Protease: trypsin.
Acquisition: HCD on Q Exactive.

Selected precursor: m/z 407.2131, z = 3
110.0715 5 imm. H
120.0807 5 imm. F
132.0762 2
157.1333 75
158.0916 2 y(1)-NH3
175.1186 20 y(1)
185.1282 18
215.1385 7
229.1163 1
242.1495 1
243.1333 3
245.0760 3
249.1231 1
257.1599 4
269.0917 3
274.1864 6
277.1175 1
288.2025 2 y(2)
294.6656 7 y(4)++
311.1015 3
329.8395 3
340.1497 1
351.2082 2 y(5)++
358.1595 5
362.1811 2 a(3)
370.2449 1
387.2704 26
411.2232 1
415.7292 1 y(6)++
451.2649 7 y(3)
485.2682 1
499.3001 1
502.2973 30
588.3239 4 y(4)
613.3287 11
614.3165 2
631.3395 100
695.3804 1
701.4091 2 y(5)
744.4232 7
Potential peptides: {"NQFELHYLR": "99%"}
PTMs: none
Precursor mass error: +2.4 ppm
Share of listed intensity explained: 16%
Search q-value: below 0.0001